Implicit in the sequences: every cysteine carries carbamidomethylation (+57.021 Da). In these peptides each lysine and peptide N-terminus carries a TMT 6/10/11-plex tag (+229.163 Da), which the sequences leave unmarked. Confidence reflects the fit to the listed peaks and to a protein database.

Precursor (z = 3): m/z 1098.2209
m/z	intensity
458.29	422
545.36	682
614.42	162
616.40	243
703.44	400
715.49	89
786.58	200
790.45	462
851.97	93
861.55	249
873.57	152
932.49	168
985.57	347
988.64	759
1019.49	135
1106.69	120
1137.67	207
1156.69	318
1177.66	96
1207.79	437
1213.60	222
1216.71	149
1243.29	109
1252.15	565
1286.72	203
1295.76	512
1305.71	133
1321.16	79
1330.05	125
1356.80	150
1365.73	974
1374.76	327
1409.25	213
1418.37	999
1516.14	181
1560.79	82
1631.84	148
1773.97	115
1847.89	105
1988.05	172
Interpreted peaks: 458.29 y_4 | 545.36 y_5 +S | 616.40 y_6 +A | 703.44 y_7 +S | 790.45 y_8 +S | 861.55 y_9 +A | 932.49 y_10 +A | 1019.49 y_11 +S | 1106.69 y_12 +S | 1177.66 y_13 +A | 1305.71 y_14 +Q | 614.42 b_4 | 715.49 b_5 +T | 786.58 b_6 +A | 873.57 b_7 +S | 988.64 b_8 +D | 1156.69 b_10 +PA | 1213.60 b_11 +G | 1560.79 b_14 +PSY | 1631.84 b_15 +A | 851.97 b_16 2+ +A | 1773.97 b_17 +A | 1988.05 b_19 +TL | 1137.67 b_22 2+ +QAS | 1216.71 b_24 2+ +SA | 1252.15 b_25 2+ +A | 1295.76 b_26 2+ +S | 1374.76 b_28 2+ +SA | 1418.37 b_29 2+ +S | 1516.14 b_31 2+ +PV | 985.57 b_19-H2O 2+ | 1207.79 b_24-H2O 2+ | 1243.29 b_25-H2O 2+ | 1286.72 b_26-H2O 2+ | 1365.73 b_28-H2O 2+ | 1409.25 b_29-H2O 2+
Leading candidate: TSPVTASDPAGPSYAAATLQASSAASSASPVSR
Conf.: very strong
Mods: only the fixed ones
Formula: C136[13C]4H227N38[15N]O52
Theoretical neutral mass: 3291.6422 Da
Intensity explained: 96%
Bond coverage: 23 of 32
Source protein: DNA repair protein XRCC1 (XRCC1, P18887)
Location: 198-230
Protein's organism: Homo sapiens
Precursor neutral mass: 3291.641 Da

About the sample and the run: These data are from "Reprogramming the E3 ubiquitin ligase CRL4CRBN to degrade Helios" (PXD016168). Species of origin: Homo sapiens. Experimental condition: run type: fraction series; strain: Jurkat; material: cells; health: T-cell acute lymphoblastic leukemia cell line; time: 4 hours; tmt channels: vehicle (DMSO) x3, ALV1 1 µM, ALV2 1 µM; fraction: 24. The protease here was trypsin. For these measurements the instrument was Orbitrap Fusion Lumos and fragmentation was done by CID. The fragment scans are low resolution (about ±0.5 m/z).